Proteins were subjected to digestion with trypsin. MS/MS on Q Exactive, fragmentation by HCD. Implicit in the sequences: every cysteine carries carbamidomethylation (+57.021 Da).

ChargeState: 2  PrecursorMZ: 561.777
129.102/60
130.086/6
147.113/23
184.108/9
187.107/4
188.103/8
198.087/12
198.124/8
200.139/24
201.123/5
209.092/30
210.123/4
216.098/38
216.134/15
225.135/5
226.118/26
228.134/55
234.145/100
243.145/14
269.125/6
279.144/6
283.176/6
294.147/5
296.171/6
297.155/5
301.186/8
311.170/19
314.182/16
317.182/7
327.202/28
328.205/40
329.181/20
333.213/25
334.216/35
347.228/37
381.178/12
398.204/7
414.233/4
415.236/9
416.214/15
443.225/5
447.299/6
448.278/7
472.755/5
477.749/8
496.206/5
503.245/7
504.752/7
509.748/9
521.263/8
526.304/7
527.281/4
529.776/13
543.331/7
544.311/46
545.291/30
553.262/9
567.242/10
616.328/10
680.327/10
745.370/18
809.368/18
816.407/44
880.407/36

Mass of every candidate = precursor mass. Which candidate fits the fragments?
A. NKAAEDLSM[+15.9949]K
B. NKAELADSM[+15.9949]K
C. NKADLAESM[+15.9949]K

Best fit: B
Matched ions (b and y): 8 for A, 12 for B and 8 for C.

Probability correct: 99%
Marked peaks: 129.102 is y1-H2O; 130.086 is y1-NH3; 147.113 is y1; 225.135 is b2-H2O; 226.118 is b2-NH3; 243.145 is b2; 294.147 is y2; 296.171 is b3-H2O; 297.155 is b3-NH3; 314.182 is b3; 317.182 is y3-CH4SO; 381.178 is y3; 443.225 is b4; 472.755 is y9-CH4SO(2+); 496.206 is y4; 503.245 is y5-CH4SO; 504.752 is y9(2+); 529.776 is precursor-CH4SO(2+); 553.262 is precursor-NH3(2+); 567.242 is y5; 616.328 is y6-CH4SO; 680.327 is y6; 745.370 is y7-CH4SO; 809.368 is y7; 816.407 is y8-CH4SO; 880.407 is y8